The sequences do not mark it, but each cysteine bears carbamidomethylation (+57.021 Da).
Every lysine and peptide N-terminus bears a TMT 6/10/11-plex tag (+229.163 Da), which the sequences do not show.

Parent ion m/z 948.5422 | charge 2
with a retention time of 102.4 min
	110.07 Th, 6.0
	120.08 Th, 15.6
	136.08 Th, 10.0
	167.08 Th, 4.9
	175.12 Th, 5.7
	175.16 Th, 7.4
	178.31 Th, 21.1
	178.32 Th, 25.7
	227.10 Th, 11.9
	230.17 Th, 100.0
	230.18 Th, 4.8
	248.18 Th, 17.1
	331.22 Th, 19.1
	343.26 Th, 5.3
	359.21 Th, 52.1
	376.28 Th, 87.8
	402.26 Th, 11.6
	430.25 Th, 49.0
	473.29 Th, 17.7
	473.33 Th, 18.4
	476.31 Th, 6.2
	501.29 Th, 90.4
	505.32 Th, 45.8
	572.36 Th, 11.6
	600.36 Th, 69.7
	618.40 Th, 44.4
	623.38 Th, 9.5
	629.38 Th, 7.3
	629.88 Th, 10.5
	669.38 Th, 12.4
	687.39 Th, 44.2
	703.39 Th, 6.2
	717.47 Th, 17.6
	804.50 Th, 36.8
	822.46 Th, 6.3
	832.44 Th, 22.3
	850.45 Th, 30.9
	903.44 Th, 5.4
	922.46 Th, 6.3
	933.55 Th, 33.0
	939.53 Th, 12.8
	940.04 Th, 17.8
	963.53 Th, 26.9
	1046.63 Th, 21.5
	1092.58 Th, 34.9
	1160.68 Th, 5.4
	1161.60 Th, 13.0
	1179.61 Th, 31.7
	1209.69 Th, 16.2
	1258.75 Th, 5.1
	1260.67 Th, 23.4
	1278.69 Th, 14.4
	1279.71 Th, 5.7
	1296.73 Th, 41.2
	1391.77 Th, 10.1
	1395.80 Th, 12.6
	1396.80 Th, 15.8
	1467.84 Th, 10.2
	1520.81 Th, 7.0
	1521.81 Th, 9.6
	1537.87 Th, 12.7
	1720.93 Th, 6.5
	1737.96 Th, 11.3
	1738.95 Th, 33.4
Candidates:
#1 EAAVSYLESVIEK (confidence 99%)
Mods: only the fixed ones | Molecular formula: C80[13C]8H144N16[15N]2O27 | Monoisotopic mass: 1895.0657 Da | Error: +2.2 ppm | Intensity explained: 81% | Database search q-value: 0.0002 | Neutral mass: 1895.070 Da | Residues the ladder does not order: none
Fragment ions:
136.08	imm. Y
230.17	intact tag
331.22	a1
359.21	b1
376.28	y1
402.26	a2
430.25	b2
473.29	a3
501.29	b3
505.32	y2
572.36	a4
600.36	b4
618.40	y3
669.38	b5-H2O
687.39	b5
717.47	y4
804.50	y5
822.46	a6
832.44	b6-H2O
850.45	b6
933.55	y6
939.53	parent-H2O 2+
940.04	parent-H2O 2+ M+1
963.53	b7
1046.63	y7
1092.58	b8
1161.60	b9-H2O
1179.61	b9
1209.69	y8
1260.67	b10-H2O
1278.69	b10
1279.71	y9-NH3
1296.73	y9
1391.77	b11
1395.80	y10
1396.80	y10 M+1
1520.81	b12
1521.81	b12 M+1
1537.87	y12

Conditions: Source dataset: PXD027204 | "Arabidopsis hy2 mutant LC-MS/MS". Taxon: Arabidopsis thaliana. Experimental condition: strain: Col-4; material: seedlings; genotype: wild type; medium: half-strength Murashige and Skoog, 1% sucrose, agar; fraction: 5. Proteins were proteolysed with trypsin. Instrument: Orbitrap Fusion Lumos, HCD.